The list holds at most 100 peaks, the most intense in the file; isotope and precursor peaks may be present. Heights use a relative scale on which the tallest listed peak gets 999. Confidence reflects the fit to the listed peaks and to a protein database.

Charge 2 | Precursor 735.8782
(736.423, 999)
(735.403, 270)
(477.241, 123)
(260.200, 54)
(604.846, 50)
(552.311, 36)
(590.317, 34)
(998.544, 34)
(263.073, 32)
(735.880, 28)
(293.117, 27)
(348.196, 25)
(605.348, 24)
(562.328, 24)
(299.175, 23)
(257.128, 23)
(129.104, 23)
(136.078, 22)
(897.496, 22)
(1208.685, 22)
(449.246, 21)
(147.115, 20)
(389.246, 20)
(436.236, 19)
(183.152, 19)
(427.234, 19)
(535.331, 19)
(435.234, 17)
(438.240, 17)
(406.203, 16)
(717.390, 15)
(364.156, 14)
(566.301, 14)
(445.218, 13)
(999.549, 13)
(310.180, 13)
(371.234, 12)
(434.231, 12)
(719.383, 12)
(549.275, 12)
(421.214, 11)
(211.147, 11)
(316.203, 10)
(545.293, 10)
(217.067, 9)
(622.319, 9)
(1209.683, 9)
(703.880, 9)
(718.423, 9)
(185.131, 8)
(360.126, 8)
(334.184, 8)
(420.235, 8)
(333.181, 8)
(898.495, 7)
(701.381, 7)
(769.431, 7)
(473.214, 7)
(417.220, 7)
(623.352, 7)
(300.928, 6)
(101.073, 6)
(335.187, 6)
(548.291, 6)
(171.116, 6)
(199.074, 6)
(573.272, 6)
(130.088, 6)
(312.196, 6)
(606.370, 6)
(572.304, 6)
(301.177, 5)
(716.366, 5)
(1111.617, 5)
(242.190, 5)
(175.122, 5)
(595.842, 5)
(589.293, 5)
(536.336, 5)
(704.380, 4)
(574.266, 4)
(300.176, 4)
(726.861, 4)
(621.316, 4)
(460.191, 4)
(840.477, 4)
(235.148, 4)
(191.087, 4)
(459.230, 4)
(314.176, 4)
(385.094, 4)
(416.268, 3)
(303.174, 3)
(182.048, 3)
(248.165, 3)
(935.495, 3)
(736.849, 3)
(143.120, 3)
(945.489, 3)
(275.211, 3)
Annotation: 129.104 [y1-H2O+]; 130.088 [y1-NH3+]; 136.078 [imm. Y]; 147.115 [y1+]; 199.074 [b2-CH4SO+]; 263.073 [b2+]; 275.211 [y2+]; 312.196 [int. PIT]; 360.126 [b3+]; 445.218 [a4+]; 473.214 [b4+]; 535.331 [y4+]; 536.336 [y4+ isotope]; 574.266 [b5+]; 595.842 [y11-H2O++]; 604.846 [y11++]; 605.348 [y11++ isotope]; 606.370 [y5+]; 703.880 [p-CH4SO++]; 704.380 [p-CH4SO++ isotope]; 735.880 [p++]; 769.431 [y6+]; 840.477 [y7+]; 897.496 [y8+]; 898.495 [y8+ isotope]; 998.544 [y9+]; 999.549 [y9+ isotope]; 1208.685 [y11+]; 1209.683 [y11+ isotope]
Top candidate: M[Oxidation]DPITGAYAPYKK [0.99]
PTMs: oxidation on M1; Formula: C67H103N15O20S; Monoisotopic mass: 1469.7225 Da; Explained intensity: 16%

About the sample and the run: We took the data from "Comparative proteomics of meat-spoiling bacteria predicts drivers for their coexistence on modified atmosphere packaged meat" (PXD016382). Digestion of the proteins employed trypsin. Instrument: Q Exactive HF-X (fragmentation by HCD).